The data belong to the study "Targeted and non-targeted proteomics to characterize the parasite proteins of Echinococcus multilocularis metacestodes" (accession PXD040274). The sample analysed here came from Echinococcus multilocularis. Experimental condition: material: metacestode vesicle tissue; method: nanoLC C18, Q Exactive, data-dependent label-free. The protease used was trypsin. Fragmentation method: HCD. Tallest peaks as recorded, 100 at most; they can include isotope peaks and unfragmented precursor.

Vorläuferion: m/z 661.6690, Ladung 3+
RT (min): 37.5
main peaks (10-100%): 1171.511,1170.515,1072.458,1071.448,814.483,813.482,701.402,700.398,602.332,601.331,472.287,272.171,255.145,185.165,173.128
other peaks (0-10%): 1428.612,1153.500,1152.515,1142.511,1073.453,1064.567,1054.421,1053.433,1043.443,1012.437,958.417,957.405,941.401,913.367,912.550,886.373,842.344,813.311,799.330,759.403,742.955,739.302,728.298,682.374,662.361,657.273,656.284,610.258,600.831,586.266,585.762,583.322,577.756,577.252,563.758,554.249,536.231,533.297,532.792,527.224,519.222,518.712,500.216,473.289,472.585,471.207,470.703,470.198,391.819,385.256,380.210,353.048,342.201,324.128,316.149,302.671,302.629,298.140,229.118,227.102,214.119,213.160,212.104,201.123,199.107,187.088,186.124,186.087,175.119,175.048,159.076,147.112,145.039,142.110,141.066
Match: GTAGEGHEFANVIVESLPR, probability 99%
Mods: none; Calculated mass: 1981.9858 Da; Cleavages seen: 13 of 18; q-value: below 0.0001; Protein: MICOS complex subunit MIC60 (EmuJ_000851600, A0A068Y803); Protein positions: 436-454; Protein's organism: Echinococcus multilocularis; Order not fixed by the main ion series: G1-T2, A3-H7
Assigned peaks:
| m/z | ion |
|---|---|
| 175.119 | y1 |
| 272.171 | y2 |
| 385.256 | y3 |
| 472.287 | y4 |
| 601.331 | y5 |
| 700.398 | y6 |
| 813.482 | y7 |
| 912.550 | y8 |
| 159.076 | b2 |
| 610.258 | b7 |
| 739.302 | b8 |
| 886.373 | b9 |
| 957.405 | b10 |
| 1071.448 | b11 |
| 536.231 | b11++ |
| 1170.515 | b12 |
| 585.762 | b12++ |
| 255.145 | y2-NH3 |
| 583.322 | y5-H2O |
| 141.066 | b2-H2O |
| 212.104 | b3-H2O |
| 470.198 | b10-H2O++ |
| 1053.433 | b11-H2O |
| 1054.421 | b11-NH3 |
| 527.224 | b11-H2O++ |
| 1152.515 | b12-H2O |
| 1153.500 | b12-NH3 |
| 577.252 | b12-NH3++ |
| 173.128 | internal SL-CO |
| 185.165 | internal VI-CO |
| 186.087 | internal AN |
| 186.124 | internal NV-CO |
| 201.123 | internal SL |
| 213.160 | internal VI |
| 214.119 | internal NV |
| 229.118 | internal VE |
| 298.140 | internal VES-H2O |
| 316.149 | internal VES |
| 324.128 | internal EGH |
| 342.201 | internal IVE |
| 470.703 | b10-H2O++ M+1 |
| 471.207 | b10-H2O++ M+2 |
| 473.289 | y4 M+1 |
| 577.756 | b12-NH3++ M+1 |
| 586.266 | b12++ M+1 |
| 602.332 | y5 M+1 |
| 701.402 | y6 M+1 |
| 814.483 | y7 M+1 |
| 958.417 | b10 M+1 |
| 1072.458 | b11 M+1 |
| 1073.453 | b11 M+2 |
| 1171.511 | b12 M+1 |